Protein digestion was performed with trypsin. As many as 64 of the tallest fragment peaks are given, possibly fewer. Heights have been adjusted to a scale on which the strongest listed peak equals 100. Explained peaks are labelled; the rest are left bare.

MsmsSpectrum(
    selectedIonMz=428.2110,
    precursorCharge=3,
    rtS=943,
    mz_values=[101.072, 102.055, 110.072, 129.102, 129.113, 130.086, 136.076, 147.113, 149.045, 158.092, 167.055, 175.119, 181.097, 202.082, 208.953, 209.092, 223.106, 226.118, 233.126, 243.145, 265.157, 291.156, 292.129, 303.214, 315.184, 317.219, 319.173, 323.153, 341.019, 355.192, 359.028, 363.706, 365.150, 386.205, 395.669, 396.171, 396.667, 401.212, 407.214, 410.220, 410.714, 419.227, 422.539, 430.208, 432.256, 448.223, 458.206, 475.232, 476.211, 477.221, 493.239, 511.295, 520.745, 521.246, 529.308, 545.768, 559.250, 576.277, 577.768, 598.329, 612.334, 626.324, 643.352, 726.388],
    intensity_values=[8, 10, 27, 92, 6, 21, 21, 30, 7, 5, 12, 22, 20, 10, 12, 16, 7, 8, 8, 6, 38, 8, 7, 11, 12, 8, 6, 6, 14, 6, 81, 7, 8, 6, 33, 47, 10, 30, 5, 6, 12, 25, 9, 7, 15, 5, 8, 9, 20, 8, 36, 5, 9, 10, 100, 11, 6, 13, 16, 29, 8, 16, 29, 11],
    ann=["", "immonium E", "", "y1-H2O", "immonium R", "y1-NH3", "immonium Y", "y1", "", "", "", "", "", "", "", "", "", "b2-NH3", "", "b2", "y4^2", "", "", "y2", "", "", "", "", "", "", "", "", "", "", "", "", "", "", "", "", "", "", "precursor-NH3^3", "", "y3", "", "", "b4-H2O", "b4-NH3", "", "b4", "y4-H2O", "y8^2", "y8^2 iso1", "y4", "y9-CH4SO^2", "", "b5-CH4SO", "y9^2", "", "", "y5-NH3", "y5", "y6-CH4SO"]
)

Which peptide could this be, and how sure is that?
KNSYM[Oxidation]NPERK
Probability correct: 99%
Also possible: none in contention